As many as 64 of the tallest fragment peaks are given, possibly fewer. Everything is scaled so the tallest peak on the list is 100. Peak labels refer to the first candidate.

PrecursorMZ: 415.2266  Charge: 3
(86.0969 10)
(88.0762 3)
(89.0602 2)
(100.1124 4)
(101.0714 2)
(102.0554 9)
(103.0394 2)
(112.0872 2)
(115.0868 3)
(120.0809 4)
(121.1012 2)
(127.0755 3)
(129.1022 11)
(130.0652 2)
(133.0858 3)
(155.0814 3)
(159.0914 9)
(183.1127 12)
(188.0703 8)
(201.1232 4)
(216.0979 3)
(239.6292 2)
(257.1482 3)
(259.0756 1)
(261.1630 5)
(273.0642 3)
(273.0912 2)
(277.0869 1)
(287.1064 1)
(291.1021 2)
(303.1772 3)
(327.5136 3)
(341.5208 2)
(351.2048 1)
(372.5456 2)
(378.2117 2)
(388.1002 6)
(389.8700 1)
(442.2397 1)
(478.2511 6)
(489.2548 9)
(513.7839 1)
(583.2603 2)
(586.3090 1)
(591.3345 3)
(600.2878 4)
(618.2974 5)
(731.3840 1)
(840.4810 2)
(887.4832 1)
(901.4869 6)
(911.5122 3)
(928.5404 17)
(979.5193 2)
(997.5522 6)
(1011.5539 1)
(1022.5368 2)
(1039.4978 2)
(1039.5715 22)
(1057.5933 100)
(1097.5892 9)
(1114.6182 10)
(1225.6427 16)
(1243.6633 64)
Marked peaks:
489.2548 → y3 +QRW
618.2974 → y4 +E
731.3840 → y5 +L
887.4832 → y6 +R
1114.6182 → y8 +AR
257.1482 → b4(2+)
378.2117 → b6(2+) +LE
442.2397 → b7(2+) +Q
1039.5715 → b8 +R
600.2878 → y4-H2O
513.7839 → y7-NH3(2+)
1097.5892 → y8-NH3
1022.5368 → b8-NH3
102.0554 → a1
1243.6633 → prec
86.0969 → imm L/I
101.0714 → imm Q
112.0872 → imm R-NH3
159.0914 → imm W
Best candidate: EARRLEQRW
Confidence: 0.99
Other possibilities: none close
Mods: none | Chemical formula: C53H86N20O15 | Mass error: -0.1 ppm | Share of listed intensity explained: 38% | Cleavages seen: 7 of 8 | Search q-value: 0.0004 | Source protein: Golgi resident protein GCP60 (ACBD3, Q9H3P7) | Residues: 71-79 | Taxon: Homo sapiens | Order taken from the database: A2-R3

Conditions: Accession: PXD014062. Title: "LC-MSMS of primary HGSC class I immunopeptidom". The origin of the sample is Homo sapiens. Recorded for this sample: material: ovarian tumor tissue; clinical group: high-grade serous ovarian carcinoma; extract: MHC class I immunoprecipitated peptides (W6/32). No protease was used to prepare these peptides. These spectra were measured on Q Exactive HF.